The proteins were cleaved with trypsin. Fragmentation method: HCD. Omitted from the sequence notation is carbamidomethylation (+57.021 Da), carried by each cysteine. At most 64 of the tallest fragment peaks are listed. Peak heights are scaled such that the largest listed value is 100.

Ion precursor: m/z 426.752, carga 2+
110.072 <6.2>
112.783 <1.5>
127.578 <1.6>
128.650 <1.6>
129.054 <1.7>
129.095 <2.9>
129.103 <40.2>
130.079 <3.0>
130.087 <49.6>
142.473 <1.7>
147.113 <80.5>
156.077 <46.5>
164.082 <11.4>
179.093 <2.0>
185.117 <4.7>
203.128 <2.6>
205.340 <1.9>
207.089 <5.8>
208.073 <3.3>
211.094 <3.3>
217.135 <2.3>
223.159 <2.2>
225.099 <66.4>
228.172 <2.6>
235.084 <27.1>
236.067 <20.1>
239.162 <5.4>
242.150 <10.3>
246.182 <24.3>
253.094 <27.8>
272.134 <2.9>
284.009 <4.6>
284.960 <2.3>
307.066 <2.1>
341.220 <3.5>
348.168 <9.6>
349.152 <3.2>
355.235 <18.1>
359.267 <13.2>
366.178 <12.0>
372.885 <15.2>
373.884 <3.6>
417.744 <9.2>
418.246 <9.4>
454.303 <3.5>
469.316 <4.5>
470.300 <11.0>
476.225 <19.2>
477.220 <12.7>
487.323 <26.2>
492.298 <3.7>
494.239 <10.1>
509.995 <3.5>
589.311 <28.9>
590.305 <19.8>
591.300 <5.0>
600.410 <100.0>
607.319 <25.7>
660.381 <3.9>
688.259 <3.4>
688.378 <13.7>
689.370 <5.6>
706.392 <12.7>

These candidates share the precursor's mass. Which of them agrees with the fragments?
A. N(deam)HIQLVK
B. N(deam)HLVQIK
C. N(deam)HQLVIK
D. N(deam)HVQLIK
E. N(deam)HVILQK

Answer A: N(deam)HIQLVK. b and y ions matched in the spectrum: 10 for A, 6 for B, 6 for C, 4 for D and 4 for E.

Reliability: secure, 99%
Peaks accounted for:
mz,ion
110.072,H immonium
129.103,y1-18
130.087,y1-17
147.113,y1
225.099,a2
228.172,y2-18
235.084,b2-18
236.067,b2-17
242.150,int. IQ
246.182,y2
253.094,b2
341.220,int. QLV
348.168,b3-18
349.152,b3-17
355.235,int. IQL
359.267,y3
366.178,b3
417.744,p-18^2
418.246,p-18^2 iso1
454.303,int. IQLV
469.316,y4-18
470.300,y4-17
476.225,b4-18
487.323,y4
492.298,int. HIQL
494.239,b4
589.311,b5-18
600.410,y5
607.319,b5
688.378,b6-18
689.370,b6-17
706.392,b6